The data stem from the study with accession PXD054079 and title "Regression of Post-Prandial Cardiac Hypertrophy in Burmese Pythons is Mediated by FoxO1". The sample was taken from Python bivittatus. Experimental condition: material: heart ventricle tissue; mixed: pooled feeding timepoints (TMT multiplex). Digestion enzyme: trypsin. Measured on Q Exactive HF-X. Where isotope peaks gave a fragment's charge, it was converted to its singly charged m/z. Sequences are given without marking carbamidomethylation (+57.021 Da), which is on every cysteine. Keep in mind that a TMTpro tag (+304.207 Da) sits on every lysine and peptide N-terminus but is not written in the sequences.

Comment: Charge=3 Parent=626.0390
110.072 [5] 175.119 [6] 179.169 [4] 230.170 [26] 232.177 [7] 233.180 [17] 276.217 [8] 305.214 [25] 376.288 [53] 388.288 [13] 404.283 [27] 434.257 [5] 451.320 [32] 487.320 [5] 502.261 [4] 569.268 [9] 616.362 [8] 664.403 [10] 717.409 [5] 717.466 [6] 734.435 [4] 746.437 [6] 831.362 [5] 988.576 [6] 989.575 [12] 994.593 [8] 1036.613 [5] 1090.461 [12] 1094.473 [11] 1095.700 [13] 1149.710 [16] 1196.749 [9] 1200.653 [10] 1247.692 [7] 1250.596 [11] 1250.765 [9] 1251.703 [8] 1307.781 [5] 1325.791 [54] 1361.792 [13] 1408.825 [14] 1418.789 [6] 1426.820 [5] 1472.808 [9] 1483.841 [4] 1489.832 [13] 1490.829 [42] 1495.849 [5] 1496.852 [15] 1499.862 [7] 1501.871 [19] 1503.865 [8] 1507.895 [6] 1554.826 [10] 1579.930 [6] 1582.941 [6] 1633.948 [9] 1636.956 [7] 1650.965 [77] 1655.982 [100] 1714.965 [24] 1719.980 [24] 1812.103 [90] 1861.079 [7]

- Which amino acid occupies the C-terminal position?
  Lysine, written K.

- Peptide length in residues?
  Its length is 8 residues.

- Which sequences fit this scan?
  VM[Oxidation]ETKPDK
Probability: 0.99

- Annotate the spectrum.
  m/z 305.214: intact tag
m/z 376.288: a1
m/z 404.283: b1
m/z 451.320: y1
m/z 487.320: b2-CH4SO
m/z 616.362: b3-CH4SO
m/z 717.409: b4-CH4SO
m/z 1095.700: y4
m/z 1149.710: b5-CH4SO
m/z 1196.749: y5
m/z 1307.781: y6-H2O
m/z 1325.791: y6
m/z 1361.792: b7-CH4SO
m/z 1408.825: y7-CH4SO